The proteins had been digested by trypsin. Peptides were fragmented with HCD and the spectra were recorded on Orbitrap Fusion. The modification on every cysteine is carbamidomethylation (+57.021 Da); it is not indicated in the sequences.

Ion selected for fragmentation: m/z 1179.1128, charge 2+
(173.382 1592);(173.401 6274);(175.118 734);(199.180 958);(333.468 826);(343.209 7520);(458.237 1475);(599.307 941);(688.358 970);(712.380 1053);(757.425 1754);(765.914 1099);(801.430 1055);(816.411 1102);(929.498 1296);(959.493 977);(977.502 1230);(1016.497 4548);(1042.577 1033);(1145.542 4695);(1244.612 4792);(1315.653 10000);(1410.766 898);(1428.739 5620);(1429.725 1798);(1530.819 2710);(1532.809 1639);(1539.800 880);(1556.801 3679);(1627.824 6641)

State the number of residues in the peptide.
Number of residues: 23.

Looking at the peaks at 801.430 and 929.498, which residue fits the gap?
Taking the difference yields 128.068, in agreement with glutamine (Q), residue mass 128.059.

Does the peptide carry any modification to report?
No reportable modification.

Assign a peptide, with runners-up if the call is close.
1. LITSDSIAQLAVEGSDSIVDPAR | confident

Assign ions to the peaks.
175.12	y1+
199.18	a2+
343.21	y3+
458.24	y4+
599.31	b6-H2O+
712.38	b7-H2O+
757.43	y7+
801.43	b8+
929.50	b9+
959.49	y9+
1016.50	y10+
1042.58	b10+
1145.54	y11+
1244.61	y12+
1315.65	y13+
1428.74	y14+
1556.80	y15+
1627.82	y16+